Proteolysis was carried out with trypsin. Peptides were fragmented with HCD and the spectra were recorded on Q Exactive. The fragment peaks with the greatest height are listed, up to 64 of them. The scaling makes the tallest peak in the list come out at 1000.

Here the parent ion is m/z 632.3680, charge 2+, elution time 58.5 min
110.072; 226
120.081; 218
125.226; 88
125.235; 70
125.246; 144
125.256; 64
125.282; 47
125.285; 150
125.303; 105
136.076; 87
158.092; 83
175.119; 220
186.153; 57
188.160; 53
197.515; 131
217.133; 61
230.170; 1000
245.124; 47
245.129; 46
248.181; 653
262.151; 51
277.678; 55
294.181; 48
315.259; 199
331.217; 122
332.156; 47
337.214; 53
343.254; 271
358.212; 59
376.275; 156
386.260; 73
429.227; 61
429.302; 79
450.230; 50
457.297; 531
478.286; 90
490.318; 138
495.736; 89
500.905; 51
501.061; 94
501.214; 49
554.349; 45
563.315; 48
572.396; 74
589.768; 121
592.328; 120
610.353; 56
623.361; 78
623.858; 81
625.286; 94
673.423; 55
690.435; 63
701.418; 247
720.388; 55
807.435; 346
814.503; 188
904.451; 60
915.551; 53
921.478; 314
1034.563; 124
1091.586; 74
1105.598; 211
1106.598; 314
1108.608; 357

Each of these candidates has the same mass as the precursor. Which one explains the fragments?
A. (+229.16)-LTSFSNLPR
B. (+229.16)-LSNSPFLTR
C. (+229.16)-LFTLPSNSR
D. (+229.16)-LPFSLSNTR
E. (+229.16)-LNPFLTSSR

E: (+229.16)-LNPFLTSSR. Compare the matched b and y ions: 3 for A, 3 for B, 5 for C, 3 for D and 12 for E.

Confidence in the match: almost certain
Fragment ions: 120.08 imm(F), 158.09 y1-NH3+, 175.12 y1+, 230.17 tag ion, 245.12 y2-NH3+, 262.15 y2+, 315.26 a1+, 332.16 y3-NH3+, 343.25 b1+, 358.21 PFL internal, 429.30 a2+, 450.23 y4+, 457.30 b2+, 554.35 b3+, 563.32 y5+, 623.36 p-H2O++, 623.86 p-NH3++, 673.42 a4+, 701.42 b4+, 807.44 y7+, 814.50 b5+, 904.45 y8-NH3+, 915.55 b6+, 921.48 y8+